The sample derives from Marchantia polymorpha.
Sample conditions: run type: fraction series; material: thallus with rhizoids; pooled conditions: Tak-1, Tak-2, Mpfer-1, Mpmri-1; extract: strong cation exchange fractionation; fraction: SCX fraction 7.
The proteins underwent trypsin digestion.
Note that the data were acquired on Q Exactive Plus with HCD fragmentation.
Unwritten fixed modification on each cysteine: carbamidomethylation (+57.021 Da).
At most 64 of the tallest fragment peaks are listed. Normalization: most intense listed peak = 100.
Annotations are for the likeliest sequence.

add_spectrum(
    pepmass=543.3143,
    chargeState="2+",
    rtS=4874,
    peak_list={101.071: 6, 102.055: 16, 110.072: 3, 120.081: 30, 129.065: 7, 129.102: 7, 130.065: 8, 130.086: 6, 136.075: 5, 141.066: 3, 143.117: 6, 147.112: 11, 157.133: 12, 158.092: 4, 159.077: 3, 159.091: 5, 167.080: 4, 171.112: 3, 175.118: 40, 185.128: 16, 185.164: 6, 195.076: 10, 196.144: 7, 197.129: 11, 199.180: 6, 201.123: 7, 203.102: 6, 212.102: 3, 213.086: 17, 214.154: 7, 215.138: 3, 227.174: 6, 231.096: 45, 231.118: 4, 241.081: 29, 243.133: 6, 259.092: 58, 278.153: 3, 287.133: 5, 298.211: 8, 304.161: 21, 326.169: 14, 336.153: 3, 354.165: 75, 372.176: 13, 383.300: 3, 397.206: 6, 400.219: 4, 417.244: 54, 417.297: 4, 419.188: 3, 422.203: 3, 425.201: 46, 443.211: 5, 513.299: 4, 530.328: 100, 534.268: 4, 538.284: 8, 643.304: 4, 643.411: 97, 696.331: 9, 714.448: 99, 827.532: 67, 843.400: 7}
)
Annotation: y1 +R = 175.118, y2 +E = 304.161, y3 +L = 417.244, y4 +L = 530.328, y5 +L = 643.411, y6 +A = 714.448, y7 +L = 827.532, b2 +EE = 259.092, b3 +L = 372.176, b4 +A = 443.211, y1-NH3 = 158.092, y2-NH3 = 287.133, y3-NH3 = 400.219, y4-NH3 = 513.299, b2-H2O = 241.081, b3-H2O = 354.165, b4-H2O = 425.201, b5-H2O = 538.284, a1 = 102.055, a2 = 231.096, internal LA-CO = 157.133, internal LA = 185.128, internal LL-CO = 199.180, internal EL-CO = 215.138, internal LL = 227.174, internal EL = 243.133, internal LAL = 298.211
Call: EELALLLER
Estimated probability: 0.99
Modifications: none | Chemical formula: C48H84N12O16 | Error: +1.1 ppm | Bond coverage: 7 of 8 | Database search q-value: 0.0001 | Source protein: mannose-6-phosphate isomerase (AXG93_3932s1190, A0A176VKC0) | Location: 455-463 | Organism: Marchantia polymorpha